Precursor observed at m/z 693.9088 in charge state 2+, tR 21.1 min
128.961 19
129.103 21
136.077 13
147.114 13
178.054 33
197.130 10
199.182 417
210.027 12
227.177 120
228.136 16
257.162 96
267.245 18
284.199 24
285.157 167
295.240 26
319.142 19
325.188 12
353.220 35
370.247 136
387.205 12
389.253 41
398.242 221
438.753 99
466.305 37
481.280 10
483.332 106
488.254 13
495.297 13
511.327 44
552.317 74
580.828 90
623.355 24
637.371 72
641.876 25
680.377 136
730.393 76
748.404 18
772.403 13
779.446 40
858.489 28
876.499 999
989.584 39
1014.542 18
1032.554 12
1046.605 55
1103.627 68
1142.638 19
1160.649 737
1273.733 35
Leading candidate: IIGGGLPVGAYGGKK
ID confidence: almost certain, 99%
Close rivals: -
Mods: none
Molecular formula: C64H107N17O17
Theoretical neutral mass: 1385.8031 Da
Precursor mass error: -0.0 ppm
Share of listed intensity explained: 88%
Bonds covered: 12 of 14
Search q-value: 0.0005
Source protein: Glutamate-1-semialdehyde 2,1-aminomutase (hemL, Q1Q3G1)
Stretches of unproven order: G12-K14
Peaks accounted for: {"876.499": "y9", "1160.649": "y13", "199.182": "a2", "398.242": "b5", "285.157": "internal-IGGG", "370.247": "a5", "680.377": "y7", "227.177": "b2", "483.332": "a6", "438.753": "y9++", "580.828": "y13++", "552.317": "y5", "637.371": "y14++", "1103.627": "y12", "1046.605": "y11", "511.327": "b6", "389.253": "y4", "779.446": "y8", "989.584": "y10", "1273.733": "y14", "284.199": "b3", "623.355": "y6", "129.103": "y1-H2O", "228.136": "internal-IGG", "136.077": "imm. Y", "147.114": "y1", "488.254": "internal-PVGAY", "495.297": "y10++", "325.188": "internal-GGLP", "197.130": "internal-PV"}

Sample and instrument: Sample from Candidatus Kuenenia stuttgartensis. The sample: run type: fraction series; strain: CSTR1; material: cell extract; extract: size exclusion fraction F17 (0.5 mL); fraction: F17. Digestion of the proteins employed trypsin. Which instrument and fragmentation? Orbitrap Fusion and HCD.